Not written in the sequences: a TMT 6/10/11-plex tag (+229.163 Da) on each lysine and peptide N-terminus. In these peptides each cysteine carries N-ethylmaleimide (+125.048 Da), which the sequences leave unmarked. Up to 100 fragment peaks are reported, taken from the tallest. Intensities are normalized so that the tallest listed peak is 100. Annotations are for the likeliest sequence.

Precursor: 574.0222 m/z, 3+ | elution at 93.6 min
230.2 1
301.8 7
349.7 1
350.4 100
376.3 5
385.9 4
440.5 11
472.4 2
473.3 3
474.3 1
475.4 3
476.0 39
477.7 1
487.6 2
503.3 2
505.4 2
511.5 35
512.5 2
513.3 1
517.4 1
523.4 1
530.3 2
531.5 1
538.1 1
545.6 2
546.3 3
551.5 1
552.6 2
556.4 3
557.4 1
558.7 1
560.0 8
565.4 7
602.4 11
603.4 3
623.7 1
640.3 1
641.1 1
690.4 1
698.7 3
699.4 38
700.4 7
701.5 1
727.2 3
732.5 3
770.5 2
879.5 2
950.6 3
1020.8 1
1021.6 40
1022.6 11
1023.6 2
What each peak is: 376.3 -> y1, 505.4 -> y2, 602.4 -> y3, 301.8 -> y3++, 699.4 -> y4, 350.4 -> y4++, 770.5 -> y5, 385.9 -> y5++, 732.5 -> b4, 879.5 -> b5, 440.5 -> b5++, 950.6 -> b6, 476.0 -> b6++, 1021.6 -> b7, 511.5 -> b7++, 560.0 -> b8++, 603.4 -> y3 M+1, 700.4 -> y4 M+1, 1022.6 -> b7 M+1
Ranked matches:
1) LYILFAAPPEK, very high, 99%
Precursor error: +4.1 ppm
Matched intensity: 84%
Bond coverage: 7 of 10
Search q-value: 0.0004
Protein match: Probable leucine--tRNA ligase, mitochondrial (Lars2, Q8VDC0)
Residues: 663-673
Organism: Mus musculus
Precursor neutral mass: 1719.045 Da
Residues the ladder does not order: L1-L4

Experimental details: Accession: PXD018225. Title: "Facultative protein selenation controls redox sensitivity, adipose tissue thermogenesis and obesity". Source organism: Mus musculus. For digestion, trypsin was used. Peptides were fragmented with CID and the spectra were recorded on LTQ Orbitrap Velos. Fragments were measured at unit resolution, so match them within 0.5 m/z.